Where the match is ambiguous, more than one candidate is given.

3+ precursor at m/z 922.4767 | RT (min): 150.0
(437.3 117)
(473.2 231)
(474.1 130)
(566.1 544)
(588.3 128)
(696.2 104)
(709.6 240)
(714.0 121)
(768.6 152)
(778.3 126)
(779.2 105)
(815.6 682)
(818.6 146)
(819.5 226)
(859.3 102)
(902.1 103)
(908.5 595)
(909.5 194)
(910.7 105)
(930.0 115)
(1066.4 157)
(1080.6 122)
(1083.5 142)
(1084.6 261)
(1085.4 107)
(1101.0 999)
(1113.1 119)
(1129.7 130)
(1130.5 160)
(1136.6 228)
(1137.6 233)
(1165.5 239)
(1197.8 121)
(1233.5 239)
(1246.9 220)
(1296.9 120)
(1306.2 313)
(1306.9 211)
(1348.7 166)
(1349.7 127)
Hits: {"[TMT6plex]-AAGLATMIATMRPDIDNLDEYVR": "90%"}
Modifications: a TMT 6/10/11-plex tag on the N-terminus | Molecular formula: C116[13C]4H198N31[15N]O38S2 | Error: -0.3 ppm | Intensity explained: 58% | Bonds covered: 8 of 22 | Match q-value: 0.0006 | Organism: Paratrimastix pyriformis | Observed mass: 2764.408 Da | Residues the ladder does not order: A1-A2, G3-T10, M11-R12, P13-D14, I15-D16, N17-D19, V22-R23
Annotation: 437.3 [y3], 908.5 [y7], 1136.6 [y9], 1348.7 [y11], 818.6 [y13^2], 1197.8 [y21^2], 1130.5 [b10], 709.6 [b12^2], 815.6 [b14^2], 1101.0 [b19^2], 1165.5 [b20^2], 1246.9 [b21^2], 566.1 [y4 or b10^2], 1233.5 [y10-18 or y22^2], 909.5 [y7 isotope], 1349.7 [y11 isotope]

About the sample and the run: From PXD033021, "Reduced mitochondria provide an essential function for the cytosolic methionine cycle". Organism(s): Paratrimastix pyriformis. Recorded for this sample: material: cells; tmt channels: differential centrifugation subcellular fractions (LOPIT). Proteolytic enzyme: trypsin. Peptides were fragmented with CID and the spectra were recorded on Orbitrap Fusion. Fragment tolerance: 0.5 m/z.